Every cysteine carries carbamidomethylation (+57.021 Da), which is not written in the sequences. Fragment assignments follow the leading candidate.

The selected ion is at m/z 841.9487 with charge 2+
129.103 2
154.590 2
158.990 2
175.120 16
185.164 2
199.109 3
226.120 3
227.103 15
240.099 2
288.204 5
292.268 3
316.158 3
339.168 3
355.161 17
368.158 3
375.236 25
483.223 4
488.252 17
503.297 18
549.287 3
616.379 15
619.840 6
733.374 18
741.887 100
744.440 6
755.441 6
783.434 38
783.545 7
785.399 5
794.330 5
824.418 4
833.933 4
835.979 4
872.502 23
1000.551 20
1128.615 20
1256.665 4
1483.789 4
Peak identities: y1 +R 175.120, y2 +L 288.204, y3 +S 375.236, y4 +Q 503.297, y5 +L 616.379, y6 +Q 744.440, y7 +Q 872.502, y8 +Q 1000.551, y9 +Q 1128.615, y10 +Q 1256.665, y12(2+) +PE 741.887, y13(2+) +S 785.399, y10-18(2+) 619.840, y12-17(2+) 733.374, internal PE-28 199.109, internal PE 227.103, internal PEQ 355.161, internal PEQQ 483.223
Assignment: LSPEQQQQQLQSLR, probability 99%
Modified residues: none
Molecular formula: C70H119N23O25
Mass error: +4.8 ppm
Cleavages seen: 12 of 13
Protein match: Mediator of RNA polymerase II transcription subunit 9 (MED9, Q9NWA0)
Residues: 109-122
Taxon: Homo sapiens
Measured neutral mass: 1681.883 Da

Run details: The biological source of the sample is Homo sapiens. Fragmented by HCD.